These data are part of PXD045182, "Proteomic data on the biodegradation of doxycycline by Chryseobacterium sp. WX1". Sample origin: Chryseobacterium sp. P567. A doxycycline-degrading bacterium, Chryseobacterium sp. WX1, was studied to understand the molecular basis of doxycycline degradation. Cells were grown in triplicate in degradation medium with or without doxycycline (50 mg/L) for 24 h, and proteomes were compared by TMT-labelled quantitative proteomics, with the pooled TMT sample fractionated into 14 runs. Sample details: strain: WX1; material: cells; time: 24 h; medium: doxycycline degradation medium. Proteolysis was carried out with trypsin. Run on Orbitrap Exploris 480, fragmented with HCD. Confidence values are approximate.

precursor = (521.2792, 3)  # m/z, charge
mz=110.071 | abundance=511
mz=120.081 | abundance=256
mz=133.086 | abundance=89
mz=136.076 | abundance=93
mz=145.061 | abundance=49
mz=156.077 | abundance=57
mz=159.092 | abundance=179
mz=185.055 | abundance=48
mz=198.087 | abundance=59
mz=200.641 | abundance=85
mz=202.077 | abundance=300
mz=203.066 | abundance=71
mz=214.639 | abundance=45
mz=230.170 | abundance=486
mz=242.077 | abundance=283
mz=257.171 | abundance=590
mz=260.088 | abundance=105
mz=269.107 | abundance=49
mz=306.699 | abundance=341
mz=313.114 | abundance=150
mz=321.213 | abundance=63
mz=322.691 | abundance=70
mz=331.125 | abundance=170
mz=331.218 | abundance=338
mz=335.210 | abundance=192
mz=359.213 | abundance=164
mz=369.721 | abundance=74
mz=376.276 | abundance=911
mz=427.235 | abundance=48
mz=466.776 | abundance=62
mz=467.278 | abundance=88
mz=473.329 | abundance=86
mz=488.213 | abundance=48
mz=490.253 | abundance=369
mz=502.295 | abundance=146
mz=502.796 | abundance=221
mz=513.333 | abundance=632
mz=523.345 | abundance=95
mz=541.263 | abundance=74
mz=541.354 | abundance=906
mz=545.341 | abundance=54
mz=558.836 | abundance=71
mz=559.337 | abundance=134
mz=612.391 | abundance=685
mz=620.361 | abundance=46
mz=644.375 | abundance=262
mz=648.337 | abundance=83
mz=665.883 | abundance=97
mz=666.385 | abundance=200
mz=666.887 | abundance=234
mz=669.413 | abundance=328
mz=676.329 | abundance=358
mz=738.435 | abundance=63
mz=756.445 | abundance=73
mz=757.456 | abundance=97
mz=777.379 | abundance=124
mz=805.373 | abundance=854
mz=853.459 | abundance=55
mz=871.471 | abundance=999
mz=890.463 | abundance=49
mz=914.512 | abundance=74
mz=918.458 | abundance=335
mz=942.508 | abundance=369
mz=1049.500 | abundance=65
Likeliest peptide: [TMT6plex]-EMWELMHK[TMT6plex]
Reliability: 99%
Modified residues: a TMT 6/10/11-plex tag on the N-terminus and a TMT 6/10/11-plex tag on K8; Elemental formula: C65[13C]8H114N14[15N]2O17S2; Theoretical neutral mass: 1560.8198 Da; Error: -2.6 ppm; Intensity explained: 46%; Cleavages seen: 7 of 7; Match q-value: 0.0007; Precursor neutral mass: 1560.816 Da
Labelled peaks:
mz=110.071 | abundance=511 | annotation=imm. H
mz=120.081 | abundance=256 | annotation=none
mz=133.086 | abundance=89 | annotation=none
mz=136.076 | abundance=93 | annotation=none
mz=145.061 | abundance=49 | annotation=none
mz=156.077 | abundance=57 | annotation=none
mz=159.092 | abundance=179 | annotation=imm. W
mz=185.055 | abundance=48 | annotation=none
mz=198.087 | abundance=59 | annotation=none
mz=200.641 | abundance=85 | annotation=none
mz=202.077 | abundance=300 | annotation=none
mz=203.066 | abundance=71 | annotation=none
mz=214.639 | abundance=45 | annotation=none
mz=230.170 | abundance=486 | annotation=tag ion
mz=242.077 | abundance=283 | annotation=none
mz=257.171 | abundance=590 | annotation=y2++
mz=260.088 | abundance=105 | annotation=none
mz=269.107 | abundance=49 | annotation=internal MH
mz=306.699 | abundance=341 | annotation=none
mz=313.114 | abundance=150 | annotation=none
mz=321.213 | abundance=63 | annotation=none
mz=322.691 | abundance=70 | annotation=y3++
mz=331.125 | abundance=170 | annotation=none
mz=331.218 | abundance=338 | annotation=a1
mz=335.210 | abundance=192 | annotation=none
mz=359.213 | abundance=164 | annotation=b1
mz=369.721 | abundance=74 | annotation=none
mz=376.276 | abundance=911 | annotation=y1
mz=427.235 | abundance=48 | annotation=none
mz=466.776 | abundance=62 | annotation=none
mz=467.278 | abundance=88 | annotation=none
mz=473.329 | abundance=86 | annotation=none
mz=488.213 | abundance=48 | annotation=none
mz=490.253 | abundance=369 | annotation=b2
mz=502.295 | abundance=146 | annotation=none
mz=502.796 | abundance=221 | annotation=none
mz=513.333 | abundance=632 | annotation=y2
mz=523.345 | abundance=95 | annotation=none
mz=541.263 | abundance=74 | annotation=none
mz=541.354 | abundance=906 | annotation=none
mz=545.341 | abundance=54 | annotation=none
mz=558.836 | abundance=71 | annotation=none
mz=559.337 | abundance=134 | annotation=none
mz=612.391 | abundance=685 | annotation=none
mz=620.361 | abundance=46 | annotation=none
mz=644.375 | abundance=262 | annotation=y3
mz=648.337 | abundance=83 | annotation=a3
mz=665.883 | abundance=97 | annotation=none
mz=666.385 | abundance=200 | annotation=none
mz=666.887 | abundance=234 | annotation=none
mz=669.413 | abundance=328 | annotation=none
mz=676.329 | abundance=358 | annotation=b3
mz=738.435 | abundance=63 | annotation=none
mz=756.445 | abundance=73 | annotation=none
mz=757.456 | abundance=97 | annotation=y4
mz=777.379 | abundance=124 | annotation=a4
mz=805.373 | abundance=854 | annotation=b4
mz=853.459 | abundance=55 | annotation=none
mz=871.471 | abundance=999 | annotation=none
mz=890.463 | abundance=49 | annotation=a5
mz=914.512 | abundance=74 | annotation=none
mz=918.458 | abundance=335 | annotation=b5
mz=942.508 | abundance=369 | annotation=none
mz=1049.500 | abundance=65 | annotation=b6